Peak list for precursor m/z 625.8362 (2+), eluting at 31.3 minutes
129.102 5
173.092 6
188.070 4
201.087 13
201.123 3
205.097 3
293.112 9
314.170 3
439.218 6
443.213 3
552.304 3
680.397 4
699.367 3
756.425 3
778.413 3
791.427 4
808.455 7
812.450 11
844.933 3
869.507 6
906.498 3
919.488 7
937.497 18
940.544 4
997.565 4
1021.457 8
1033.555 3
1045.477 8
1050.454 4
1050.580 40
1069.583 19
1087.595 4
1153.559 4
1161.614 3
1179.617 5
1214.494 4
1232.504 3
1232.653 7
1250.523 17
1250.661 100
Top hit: AEIEQKIKEY
Estimated probability: 99%
Could also be: none found
Modifications: none | Precursor error: +1.9 ppm | Intensity explained: 74% | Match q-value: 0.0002 | Protein match: Ras association domain-containing protein 1 (RASSF1, Q9NS23) | Position in protein: 137-146 | Order not shown by the fragments: none
What each peak is: 173.092: a2, 201.087: b2, 293.112: y2-18, 314.170: b3, 439.218: y3, 443.213: b4, 552.304: y4, 680.397: y5, 699.367: b6, 791.427: y6-17, 808.455: y6, 812.450: b7, 919.488: y7-18, 937.497: y7, 940.544: b8, 1033.555: y8-17, 1050.580: y8, 1069.583: b9, 1161.614: y9-18, 1179.617: y9, 1250.661: p

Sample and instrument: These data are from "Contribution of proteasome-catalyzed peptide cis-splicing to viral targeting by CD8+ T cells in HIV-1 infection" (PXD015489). The sample was obtained from Homo sapiens. The study asks whether proteasome-catalyzed peptide cis-splicing generates HLA class I-bound HIV-1 epitopes on infected cells. HLA-I peptides were immunoprecipitated from HIV-1-infected and uninfected human cell lines (C8166 T cells and CD4.221 single HLA allele transfectants) and sequenced de novo by LC-MS/MS to find spliced viral peptides. Experimental condition: strain: C8166; material: T cell line cells; treatment: uninfected; extract: HLA class I-bound peptides (W6/32 immunoprecipitation). Which protease was used? None; the peptides were measured undigested. Spectra from Orbitrap Fusion Lumos.